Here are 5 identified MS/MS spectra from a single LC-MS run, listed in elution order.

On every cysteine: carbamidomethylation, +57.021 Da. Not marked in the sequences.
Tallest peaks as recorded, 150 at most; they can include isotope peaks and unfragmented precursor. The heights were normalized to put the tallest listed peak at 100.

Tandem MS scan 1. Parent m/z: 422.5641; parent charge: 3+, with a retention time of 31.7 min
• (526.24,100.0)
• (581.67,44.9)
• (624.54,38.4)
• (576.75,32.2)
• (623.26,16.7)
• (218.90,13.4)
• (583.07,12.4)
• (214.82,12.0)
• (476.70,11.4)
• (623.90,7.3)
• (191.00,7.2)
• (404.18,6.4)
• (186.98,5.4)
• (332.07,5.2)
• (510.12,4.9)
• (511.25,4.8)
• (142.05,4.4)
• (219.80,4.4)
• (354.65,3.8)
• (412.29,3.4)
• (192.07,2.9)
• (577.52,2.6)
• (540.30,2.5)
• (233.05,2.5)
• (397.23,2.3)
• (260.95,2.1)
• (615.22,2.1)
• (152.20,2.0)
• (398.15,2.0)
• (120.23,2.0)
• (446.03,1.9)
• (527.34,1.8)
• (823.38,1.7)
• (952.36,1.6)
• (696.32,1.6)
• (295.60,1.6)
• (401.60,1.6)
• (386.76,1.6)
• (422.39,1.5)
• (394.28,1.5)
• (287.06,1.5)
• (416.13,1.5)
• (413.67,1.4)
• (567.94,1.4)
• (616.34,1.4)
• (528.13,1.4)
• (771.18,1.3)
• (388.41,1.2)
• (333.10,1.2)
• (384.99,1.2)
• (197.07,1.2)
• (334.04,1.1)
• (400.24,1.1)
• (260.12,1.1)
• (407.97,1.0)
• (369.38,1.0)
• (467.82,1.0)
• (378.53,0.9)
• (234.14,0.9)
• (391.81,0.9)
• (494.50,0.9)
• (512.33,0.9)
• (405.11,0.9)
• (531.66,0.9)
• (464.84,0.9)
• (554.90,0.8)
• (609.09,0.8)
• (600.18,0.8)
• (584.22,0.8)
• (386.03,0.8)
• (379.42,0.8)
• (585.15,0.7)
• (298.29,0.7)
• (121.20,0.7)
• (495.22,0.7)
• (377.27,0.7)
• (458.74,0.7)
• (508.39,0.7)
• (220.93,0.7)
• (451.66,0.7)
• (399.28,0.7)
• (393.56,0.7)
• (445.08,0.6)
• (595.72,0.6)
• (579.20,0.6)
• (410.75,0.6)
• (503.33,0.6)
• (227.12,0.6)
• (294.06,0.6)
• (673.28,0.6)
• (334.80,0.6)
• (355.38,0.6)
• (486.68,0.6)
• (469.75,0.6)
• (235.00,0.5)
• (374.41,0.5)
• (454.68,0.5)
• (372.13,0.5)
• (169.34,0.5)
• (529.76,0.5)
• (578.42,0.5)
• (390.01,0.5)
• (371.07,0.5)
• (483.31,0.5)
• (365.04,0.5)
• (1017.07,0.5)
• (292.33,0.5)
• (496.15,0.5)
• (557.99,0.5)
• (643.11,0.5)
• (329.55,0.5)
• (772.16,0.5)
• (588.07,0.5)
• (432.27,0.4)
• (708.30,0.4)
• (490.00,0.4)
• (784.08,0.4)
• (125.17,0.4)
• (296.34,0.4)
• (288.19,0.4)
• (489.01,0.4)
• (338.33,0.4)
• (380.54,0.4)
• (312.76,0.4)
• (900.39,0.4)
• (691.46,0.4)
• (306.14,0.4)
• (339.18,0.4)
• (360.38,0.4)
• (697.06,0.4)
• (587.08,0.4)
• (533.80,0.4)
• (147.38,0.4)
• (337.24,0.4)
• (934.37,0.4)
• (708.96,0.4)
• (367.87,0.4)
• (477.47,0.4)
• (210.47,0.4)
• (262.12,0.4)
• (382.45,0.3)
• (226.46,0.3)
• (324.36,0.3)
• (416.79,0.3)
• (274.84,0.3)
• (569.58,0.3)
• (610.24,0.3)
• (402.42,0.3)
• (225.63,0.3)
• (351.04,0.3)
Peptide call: LTVEDLEKYR [99%]
Matched intensity: 37% | From protein: Aminotransferase (C8U37_10782, A0A2T5ILL0) | Order taken from the database: L6-R10
Peak labels:
* 526.24 = y8++
* 576.75 = y9++
* 214.82 = b2
* 476.70 = y7++
* 354.65 = y5++
* 412.29 = y6++
* 540.30 = b5-H2O

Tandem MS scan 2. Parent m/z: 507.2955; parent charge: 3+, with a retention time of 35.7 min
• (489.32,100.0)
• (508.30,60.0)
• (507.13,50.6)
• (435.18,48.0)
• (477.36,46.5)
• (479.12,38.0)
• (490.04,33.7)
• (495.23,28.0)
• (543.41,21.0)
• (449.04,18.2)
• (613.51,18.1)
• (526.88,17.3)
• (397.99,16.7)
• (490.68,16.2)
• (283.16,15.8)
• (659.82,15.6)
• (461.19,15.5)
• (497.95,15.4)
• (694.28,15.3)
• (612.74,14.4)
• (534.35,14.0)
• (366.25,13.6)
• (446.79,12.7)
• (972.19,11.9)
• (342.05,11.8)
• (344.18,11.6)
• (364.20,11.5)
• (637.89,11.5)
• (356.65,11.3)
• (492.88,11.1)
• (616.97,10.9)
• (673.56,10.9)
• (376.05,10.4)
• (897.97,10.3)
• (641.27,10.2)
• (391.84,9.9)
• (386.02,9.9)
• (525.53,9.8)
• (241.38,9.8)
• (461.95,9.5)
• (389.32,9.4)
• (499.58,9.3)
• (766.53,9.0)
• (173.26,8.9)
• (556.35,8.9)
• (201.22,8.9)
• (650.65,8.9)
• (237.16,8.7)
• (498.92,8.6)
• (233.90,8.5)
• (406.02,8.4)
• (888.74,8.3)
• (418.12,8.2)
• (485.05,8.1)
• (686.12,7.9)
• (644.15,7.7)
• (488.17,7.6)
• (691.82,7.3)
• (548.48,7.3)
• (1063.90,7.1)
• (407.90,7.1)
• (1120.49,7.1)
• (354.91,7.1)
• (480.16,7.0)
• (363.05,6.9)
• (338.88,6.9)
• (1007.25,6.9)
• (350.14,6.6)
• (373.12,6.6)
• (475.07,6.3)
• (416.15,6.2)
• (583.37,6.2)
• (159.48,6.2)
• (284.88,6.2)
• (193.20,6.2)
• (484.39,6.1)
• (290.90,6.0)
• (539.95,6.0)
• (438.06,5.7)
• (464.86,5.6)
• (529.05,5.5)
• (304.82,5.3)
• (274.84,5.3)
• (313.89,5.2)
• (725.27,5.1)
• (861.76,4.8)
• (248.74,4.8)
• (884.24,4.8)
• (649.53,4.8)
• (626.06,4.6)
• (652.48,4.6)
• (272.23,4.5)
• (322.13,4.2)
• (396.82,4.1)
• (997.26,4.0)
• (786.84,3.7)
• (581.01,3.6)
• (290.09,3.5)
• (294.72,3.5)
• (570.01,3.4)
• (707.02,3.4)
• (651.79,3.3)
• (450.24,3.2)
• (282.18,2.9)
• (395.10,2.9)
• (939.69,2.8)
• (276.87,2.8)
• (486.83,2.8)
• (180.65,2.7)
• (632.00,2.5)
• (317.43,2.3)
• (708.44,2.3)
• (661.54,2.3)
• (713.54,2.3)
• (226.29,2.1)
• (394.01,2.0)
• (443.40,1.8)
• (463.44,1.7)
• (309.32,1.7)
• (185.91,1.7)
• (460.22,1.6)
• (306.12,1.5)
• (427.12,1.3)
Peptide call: KLLLLGSSCIYPR [95%]
Matched intensity: 12% | From protein: GDP-L-fucose synthase (fcl, A0A2T5IQ35) | Order taken from the database: K1-L3, L5-C9
Peak labels:
* 435.18 = y3
* 543.41 = b10++
* 526.88 = y9++
* 397.99 = b8-H2O++ or y6++
* 534.35 = b10-H2O++
* 673.56 = b12++
* 418.12 = y3-NH3
* 583.37 = y10++
* 272.23 = y2
* 486.83 = b9++

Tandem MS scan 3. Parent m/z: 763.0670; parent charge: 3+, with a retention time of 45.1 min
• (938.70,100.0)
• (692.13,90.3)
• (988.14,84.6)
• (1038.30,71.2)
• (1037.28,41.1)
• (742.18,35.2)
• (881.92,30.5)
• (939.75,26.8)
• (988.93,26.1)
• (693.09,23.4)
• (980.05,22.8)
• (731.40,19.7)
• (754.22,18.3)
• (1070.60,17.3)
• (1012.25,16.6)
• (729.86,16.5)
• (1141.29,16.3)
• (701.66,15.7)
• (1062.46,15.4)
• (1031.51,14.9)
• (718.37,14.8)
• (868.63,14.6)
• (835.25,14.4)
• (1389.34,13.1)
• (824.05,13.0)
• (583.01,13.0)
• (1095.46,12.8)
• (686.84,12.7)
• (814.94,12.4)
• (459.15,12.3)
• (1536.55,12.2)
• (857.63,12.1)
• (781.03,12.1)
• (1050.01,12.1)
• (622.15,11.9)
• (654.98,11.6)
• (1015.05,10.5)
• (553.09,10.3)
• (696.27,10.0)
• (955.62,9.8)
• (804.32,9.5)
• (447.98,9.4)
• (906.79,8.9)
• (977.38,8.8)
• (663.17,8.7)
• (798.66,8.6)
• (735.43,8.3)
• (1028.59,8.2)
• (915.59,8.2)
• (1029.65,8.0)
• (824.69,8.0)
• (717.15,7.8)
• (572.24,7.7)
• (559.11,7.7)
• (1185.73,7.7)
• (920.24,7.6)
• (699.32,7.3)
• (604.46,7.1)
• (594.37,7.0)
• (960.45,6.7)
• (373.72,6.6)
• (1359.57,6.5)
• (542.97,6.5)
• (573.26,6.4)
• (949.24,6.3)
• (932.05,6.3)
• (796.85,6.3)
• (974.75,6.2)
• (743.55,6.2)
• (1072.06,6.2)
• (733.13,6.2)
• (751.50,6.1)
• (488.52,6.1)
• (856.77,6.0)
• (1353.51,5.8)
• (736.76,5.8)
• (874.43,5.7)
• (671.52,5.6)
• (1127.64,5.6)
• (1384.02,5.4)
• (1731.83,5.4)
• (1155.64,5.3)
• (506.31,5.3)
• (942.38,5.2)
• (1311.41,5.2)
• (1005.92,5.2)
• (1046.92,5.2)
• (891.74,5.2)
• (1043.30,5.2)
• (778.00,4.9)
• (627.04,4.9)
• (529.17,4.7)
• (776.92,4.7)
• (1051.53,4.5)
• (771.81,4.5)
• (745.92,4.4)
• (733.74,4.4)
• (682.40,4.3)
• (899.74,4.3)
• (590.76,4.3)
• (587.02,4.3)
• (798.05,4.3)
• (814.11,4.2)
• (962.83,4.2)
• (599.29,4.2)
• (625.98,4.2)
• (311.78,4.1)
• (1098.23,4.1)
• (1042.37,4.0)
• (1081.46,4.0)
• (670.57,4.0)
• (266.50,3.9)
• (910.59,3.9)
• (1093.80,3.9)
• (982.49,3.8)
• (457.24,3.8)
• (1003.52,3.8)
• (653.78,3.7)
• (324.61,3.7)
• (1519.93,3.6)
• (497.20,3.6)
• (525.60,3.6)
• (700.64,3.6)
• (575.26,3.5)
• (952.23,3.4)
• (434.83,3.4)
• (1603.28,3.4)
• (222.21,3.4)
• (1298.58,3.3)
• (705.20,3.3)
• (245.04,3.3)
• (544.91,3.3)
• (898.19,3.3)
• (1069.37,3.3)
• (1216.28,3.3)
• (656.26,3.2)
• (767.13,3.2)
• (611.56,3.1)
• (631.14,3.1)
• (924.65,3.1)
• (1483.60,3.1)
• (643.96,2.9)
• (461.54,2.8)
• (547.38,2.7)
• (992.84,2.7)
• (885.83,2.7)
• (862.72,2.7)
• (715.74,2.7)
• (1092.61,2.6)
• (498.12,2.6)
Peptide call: ITLEEIEALEADGVISGGM(ox)VPK [85%]; else another sequence or form [15%]
Matched intensity: 8% | From protein: Acetylglutamate kinase (argB, A0A2T5IIK5) | Order taken from the database: I1-T2, L3-E4, E5-I6, E7-D12, G13-V14, I15-S16, G18-K22
Peak labels:
* 1037.28 = y20++
* 742.18 = b14++
* 804.32 = y8
* 699.32 = b6
* 604.46 = y6
* 960.45 = y10
* 457.24 = b4
* 1483.60 = b14
* 547.38 = y5

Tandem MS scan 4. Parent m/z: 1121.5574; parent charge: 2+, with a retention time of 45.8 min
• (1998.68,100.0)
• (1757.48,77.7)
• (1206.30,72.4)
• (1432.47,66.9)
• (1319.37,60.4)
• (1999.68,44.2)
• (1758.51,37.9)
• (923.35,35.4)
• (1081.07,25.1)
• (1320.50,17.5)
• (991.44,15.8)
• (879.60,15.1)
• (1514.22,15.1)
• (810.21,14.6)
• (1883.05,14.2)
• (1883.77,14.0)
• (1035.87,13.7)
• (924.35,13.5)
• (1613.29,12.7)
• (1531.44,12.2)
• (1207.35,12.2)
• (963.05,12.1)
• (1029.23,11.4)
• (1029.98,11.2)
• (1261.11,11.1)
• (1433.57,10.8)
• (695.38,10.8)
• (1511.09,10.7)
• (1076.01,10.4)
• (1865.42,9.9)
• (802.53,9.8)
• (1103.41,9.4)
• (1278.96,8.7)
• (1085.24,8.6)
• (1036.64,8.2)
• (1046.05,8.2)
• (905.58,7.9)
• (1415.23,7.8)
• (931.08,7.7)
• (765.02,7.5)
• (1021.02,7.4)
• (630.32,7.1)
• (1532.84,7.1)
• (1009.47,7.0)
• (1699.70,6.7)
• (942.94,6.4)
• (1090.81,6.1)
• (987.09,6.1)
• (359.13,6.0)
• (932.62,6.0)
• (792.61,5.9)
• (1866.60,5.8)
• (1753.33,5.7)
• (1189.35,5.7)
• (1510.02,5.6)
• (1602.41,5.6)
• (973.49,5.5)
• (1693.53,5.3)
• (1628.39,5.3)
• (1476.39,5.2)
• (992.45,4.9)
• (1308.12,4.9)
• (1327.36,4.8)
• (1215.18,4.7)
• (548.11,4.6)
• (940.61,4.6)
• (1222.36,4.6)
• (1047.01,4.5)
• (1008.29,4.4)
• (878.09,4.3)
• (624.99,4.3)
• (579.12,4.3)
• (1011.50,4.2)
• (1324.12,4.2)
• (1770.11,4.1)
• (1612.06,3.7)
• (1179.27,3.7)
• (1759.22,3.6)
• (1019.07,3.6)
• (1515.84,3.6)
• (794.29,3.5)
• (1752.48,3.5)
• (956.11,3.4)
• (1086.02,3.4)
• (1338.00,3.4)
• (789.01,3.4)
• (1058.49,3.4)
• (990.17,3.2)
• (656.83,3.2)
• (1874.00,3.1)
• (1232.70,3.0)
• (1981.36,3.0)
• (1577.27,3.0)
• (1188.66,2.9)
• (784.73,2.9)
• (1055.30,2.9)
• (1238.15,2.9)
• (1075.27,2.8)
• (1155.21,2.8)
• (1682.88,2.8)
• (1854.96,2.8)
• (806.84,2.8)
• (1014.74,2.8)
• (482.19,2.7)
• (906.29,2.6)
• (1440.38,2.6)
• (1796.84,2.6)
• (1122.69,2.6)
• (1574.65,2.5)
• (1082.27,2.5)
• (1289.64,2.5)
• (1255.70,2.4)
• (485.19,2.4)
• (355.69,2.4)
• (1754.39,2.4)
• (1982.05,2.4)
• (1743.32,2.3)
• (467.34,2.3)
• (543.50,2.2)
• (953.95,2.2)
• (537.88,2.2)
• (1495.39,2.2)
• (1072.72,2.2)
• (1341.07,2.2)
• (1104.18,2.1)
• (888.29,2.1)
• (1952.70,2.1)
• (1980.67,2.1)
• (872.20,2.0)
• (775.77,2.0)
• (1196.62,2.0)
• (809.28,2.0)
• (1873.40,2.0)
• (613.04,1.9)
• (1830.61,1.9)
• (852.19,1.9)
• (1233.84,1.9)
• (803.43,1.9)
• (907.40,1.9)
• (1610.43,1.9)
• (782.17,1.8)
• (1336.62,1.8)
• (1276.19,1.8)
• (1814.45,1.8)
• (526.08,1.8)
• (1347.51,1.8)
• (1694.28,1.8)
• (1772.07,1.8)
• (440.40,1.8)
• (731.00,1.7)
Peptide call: ALANDPEVLLCDEATSALDPK [99%]
Matched intensity: 52% | From protein: D-methionine transport system ATP-binding protein (C8U37_11721, A0A2T5IF30) | Order taken from the database: A1-D5, P6-E7, C11-E13, A14-S16, A17-L18, P20-K21
Peak labels:
* 1998.68 = b19
* 1757.48 = y16
* 1206.30 = y11
* 1432.47 = y13
* 1319.37 = y12
* 1999.68 = b19 M+1
* 1758.51 = y16 M+1
* 923.35 = b9
* 1320.50 = y12 M+1
* 879.60 = y16++
* 810.21 = b8
* 1883.77 = b18
* 924.35 = b9 M+1
* 1531.44 = y14
* 1207.35 = y11 M+1
* 1029.23 = y10-NH3 or y19++
* 1433.57 = y13 M+1
* 1699.70 = b16
* 359.13 = y3
* 1189.35 = y11-NH3
* 1179.27 = b11-NH3
* 906.29 = b9-NH3
* 1440.38 = b13
* 1980.67 = b19-H2O
* 907.40 = b9-NH3 M+1
* 526.08 = y5-NH3

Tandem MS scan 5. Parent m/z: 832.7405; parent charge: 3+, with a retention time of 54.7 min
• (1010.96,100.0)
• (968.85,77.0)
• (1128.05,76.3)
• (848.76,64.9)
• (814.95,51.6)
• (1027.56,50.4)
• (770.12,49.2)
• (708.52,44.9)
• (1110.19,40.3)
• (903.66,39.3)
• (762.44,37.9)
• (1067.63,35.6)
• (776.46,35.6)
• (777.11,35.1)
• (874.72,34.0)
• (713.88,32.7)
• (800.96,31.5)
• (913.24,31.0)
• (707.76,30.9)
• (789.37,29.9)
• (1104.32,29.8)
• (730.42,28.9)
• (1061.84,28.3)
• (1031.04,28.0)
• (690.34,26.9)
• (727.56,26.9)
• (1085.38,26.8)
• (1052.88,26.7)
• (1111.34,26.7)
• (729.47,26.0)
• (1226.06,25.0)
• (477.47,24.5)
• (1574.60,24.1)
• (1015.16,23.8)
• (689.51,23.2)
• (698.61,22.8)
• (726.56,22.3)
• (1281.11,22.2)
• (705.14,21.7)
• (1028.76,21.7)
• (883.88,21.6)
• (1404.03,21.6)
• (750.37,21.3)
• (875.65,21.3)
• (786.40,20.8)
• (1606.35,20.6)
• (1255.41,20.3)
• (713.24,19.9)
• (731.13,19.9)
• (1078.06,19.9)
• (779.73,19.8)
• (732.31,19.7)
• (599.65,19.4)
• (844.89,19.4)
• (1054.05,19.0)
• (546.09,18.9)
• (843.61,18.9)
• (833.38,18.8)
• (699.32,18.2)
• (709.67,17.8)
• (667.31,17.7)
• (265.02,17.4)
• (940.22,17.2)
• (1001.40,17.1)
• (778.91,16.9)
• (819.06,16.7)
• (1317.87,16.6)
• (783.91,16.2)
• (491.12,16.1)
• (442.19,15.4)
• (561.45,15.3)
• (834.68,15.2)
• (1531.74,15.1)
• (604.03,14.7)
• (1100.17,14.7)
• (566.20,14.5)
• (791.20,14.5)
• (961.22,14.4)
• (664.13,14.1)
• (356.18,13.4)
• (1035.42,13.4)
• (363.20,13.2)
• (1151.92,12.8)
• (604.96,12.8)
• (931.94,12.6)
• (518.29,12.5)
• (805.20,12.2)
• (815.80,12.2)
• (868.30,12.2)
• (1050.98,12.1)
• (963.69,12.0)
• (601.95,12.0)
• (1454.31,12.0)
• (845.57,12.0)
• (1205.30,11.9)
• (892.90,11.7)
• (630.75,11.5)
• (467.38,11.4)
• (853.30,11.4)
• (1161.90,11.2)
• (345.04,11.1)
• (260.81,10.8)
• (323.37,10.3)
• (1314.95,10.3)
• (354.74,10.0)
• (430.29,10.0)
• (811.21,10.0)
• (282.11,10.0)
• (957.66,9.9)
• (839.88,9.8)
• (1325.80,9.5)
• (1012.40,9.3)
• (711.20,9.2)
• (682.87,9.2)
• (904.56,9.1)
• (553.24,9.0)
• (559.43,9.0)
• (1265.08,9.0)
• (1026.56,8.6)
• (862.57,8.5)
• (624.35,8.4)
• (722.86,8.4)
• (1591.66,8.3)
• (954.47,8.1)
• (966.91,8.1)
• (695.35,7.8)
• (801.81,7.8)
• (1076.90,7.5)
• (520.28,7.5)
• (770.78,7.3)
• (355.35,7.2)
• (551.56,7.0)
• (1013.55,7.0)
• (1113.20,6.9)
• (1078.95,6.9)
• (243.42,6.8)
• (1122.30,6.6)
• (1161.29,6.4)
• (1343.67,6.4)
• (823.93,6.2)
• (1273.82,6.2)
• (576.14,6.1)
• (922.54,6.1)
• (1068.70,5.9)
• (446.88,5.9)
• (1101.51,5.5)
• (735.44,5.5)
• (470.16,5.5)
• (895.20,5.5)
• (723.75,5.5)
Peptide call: GITCNAIAPGFIETEMTDVLSEK [90%]
Matched intensity: 14% | From protein: 3-oxoacyl-[acyl-carrier-protein] reductase (C8U37_10975, A0A2T5IKF3) | Order taken from the database: G1-T3, C4-N5, A6-I7, P9-E15, D18-V19, S21-K23
Peak labels:
* 1010.96 = b19++
* 848.76 = y15++
* 903.66 = b17++
* 1067.63 = b20++
* 730.42 = b7
* 690.34 = y6
* 1574.60 = b15
* 883.88 = y16++
* 546.09 = b5
* 363.20 = y3
* 853.30 = b16++
* 1113.20 = y20++
* 922.54 = y8

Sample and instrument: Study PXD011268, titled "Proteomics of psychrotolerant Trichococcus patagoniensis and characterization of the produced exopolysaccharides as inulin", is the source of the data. Species sampled: Trichococcus patagoniensis. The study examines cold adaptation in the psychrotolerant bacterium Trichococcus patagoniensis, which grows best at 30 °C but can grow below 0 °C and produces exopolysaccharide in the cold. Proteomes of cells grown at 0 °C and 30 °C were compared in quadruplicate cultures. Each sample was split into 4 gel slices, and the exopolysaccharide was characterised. Recorded for this sample: strain: DSM 18806T; material: cells; treatment: growth at 30 °C; extract: French press lysate, in-gel tryptic digest; fraction: gel slice c. Proteolysis was carried out with trypsin. Fragment spectra were generated by CID and measured on LTQ Orbitrap. Low-resolution MS/MS; allow 0.5 m/z on fragment masses.